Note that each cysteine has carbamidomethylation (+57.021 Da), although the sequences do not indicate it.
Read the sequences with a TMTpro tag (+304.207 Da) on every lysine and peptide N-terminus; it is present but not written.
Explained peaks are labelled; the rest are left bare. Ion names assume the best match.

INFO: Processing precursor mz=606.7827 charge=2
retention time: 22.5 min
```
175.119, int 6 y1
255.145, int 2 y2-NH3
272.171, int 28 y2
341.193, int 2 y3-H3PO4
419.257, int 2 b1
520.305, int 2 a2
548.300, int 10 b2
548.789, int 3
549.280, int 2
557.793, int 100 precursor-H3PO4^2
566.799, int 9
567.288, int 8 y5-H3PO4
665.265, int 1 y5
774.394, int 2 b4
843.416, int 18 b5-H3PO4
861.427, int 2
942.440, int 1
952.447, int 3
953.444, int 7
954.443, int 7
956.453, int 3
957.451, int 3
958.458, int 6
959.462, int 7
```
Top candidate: NEPES(ph)PR
Match confidence: 99%
Mods: phosphorylation on S5
Molecular formula: C41[13C]7H79N12[15N]2O20P
Calculated monoisotopic mass: 1211.5508 Da
Precursor error: +0.0 ppm
Intensity explained: 77%
Bonds covered: 5 of 6
Organism: Homo sapiens
Observed mass: 1211.551 Da

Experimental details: The sample comes from Homo sapiens. Experimental condition: run type: fraction series; extract: Fe-NTA phosphopeptide enrichment; fraction: 17. The proteins had been digested by trypsin. How were the spectra acquired? On Orbitrap Ascend, using HCD.